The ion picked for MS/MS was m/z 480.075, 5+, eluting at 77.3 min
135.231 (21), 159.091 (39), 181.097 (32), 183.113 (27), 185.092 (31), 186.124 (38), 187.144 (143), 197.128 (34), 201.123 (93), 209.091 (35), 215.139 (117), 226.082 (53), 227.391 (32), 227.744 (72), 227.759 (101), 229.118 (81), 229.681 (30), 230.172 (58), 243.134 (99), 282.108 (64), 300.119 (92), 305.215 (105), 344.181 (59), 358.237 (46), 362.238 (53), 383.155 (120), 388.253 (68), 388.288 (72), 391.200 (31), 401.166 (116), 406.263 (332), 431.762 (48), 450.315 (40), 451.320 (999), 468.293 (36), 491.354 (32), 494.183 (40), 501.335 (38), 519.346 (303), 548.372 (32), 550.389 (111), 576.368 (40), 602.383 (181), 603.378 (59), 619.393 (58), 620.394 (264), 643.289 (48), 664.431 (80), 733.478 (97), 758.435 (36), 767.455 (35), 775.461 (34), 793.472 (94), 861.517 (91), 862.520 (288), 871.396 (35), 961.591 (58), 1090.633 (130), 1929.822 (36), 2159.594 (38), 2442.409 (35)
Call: [TMTpro]-TITLEVEPSDTIENVK[TMTpro] [99%]
Mods: a TMTpro tag on the N-terminus and a TMTpro tag on K16; Elemental formula: C93[13C]14H180N20[15N]4O36; Calculated monoisotopic mass: 2395.3343 Da; Bonds covered: 11 of 15; Residues whose order the peaks leave open: P8-I12
Fragment matches: 185.092 int PS, 187.144 int IT-28, 197.128 int IT-18, 201.123 int EV-28, 215.139 int IT, 229.118 int EV, 243.134 int LE, 282.108 int PSD-18, 300.119 int PSD, 305.215 intact tag, 344.181 int TLE, 401.166 int PSDT, 406.263 b1, 451.320 y1, 491.354 a2, 501.335 b2-18, 519.346 b2, 550.389 y2, 602.383 b3-18, 620.394 b3, 664.431 y3, 733.478 b4, 775.461 y4-18, 793.472 y4, 862.520 b5, 961.591 b6, 1090.633 b7

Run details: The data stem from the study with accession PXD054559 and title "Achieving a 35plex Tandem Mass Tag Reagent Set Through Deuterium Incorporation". The sample derives from Homo sapiens. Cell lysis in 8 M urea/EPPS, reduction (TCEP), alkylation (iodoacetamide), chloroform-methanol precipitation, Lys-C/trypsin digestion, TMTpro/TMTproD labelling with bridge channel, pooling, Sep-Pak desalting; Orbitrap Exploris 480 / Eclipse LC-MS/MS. The sample: material: cells. For digestion, trypsin was used. Fragmented by HCD.